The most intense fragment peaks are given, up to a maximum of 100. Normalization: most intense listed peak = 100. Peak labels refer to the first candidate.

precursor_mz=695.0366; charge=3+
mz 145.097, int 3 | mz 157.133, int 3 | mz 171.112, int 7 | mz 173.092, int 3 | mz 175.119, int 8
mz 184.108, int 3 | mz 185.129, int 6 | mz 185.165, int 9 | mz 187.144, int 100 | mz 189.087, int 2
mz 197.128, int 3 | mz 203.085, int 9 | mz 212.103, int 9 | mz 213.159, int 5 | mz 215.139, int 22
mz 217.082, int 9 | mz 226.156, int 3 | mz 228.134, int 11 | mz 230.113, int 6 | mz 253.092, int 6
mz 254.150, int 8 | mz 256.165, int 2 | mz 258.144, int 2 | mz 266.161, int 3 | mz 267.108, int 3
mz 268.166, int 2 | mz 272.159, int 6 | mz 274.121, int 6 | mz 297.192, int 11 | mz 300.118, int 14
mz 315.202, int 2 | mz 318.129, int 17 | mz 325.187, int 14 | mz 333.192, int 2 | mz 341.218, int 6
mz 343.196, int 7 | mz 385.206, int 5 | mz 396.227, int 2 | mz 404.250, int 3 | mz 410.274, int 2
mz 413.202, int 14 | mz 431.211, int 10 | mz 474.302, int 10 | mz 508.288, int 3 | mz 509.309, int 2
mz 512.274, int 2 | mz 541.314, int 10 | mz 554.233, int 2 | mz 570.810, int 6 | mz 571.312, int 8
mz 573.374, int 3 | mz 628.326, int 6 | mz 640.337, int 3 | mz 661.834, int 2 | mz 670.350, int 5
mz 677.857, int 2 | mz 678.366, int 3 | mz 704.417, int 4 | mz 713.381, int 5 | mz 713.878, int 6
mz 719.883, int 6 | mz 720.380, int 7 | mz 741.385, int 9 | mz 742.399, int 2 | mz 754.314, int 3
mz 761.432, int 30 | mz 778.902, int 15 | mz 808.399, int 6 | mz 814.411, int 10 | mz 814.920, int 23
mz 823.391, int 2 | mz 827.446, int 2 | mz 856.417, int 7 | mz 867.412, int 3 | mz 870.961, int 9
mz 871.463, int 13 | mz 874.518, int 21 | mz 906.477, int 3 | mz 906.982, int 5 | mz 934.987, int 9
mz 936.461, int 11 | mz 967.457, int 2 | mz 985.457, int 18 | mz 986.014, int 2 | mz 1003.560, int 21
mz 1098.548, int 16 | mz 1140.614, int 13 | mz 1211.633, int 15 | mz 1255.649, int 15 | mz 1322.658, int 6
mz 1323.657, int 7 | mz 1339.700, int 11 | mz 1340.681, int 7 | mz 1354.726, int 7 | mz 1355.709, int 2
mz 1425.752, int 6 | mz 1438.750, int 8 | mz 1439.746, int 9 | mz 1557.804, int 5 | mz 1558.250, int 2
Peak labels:
171.112 → b2+
175.119 → y1+
212.103 → internal GTA-H2O
230.113 → internal GTA
254.150 → b3-H2O+
256.165 → internal ALA
272.159 → b3+
274.121 → internal AMA
315.202 → a4+
325.187 → b4-H2O+
343.196 → b4+
474.302 → y4+
509.309 → b6-H2O+
570.810 → y10++
571.312 → y10++ isotope
573.374 → y5+
628.326 → y11++
640.337 → b7-H2O+
661.834 → b13++
677.857 → y12++
704.417 → y6+
713.381 → y13++
713.878 → y13++ isotope
761.432 → y7+
778.902 → y14++
814.411 → y15++
870.961 → y16++
871.463 → y16++ isotope
874.518 → y8+
906.477 → y17++
906.982 → y17++ isotope
1003.560 → y9+
1140.614 → y10+
1255.649 → y11+
1322.658 → b13+
1323.657 → b13+ isotope
1354.726 → y12+
1425.752 → y13+
Possible peptides:
* LGTALAMAVDHEIGMVSLVR: very strong
Residues whose order the peaks leave open: L1-G2, S17-V19

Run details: The origin of the sample is Salmonella enterica subsp. enterica serovar Cerro. The sample: strain: Cerro 87; material: cell lysate pull-down; medium: LB; treatment: PT-modified DNA probe B12 pull-down. Cleavage enzyme: trypsin. Instrument = Q Exactive.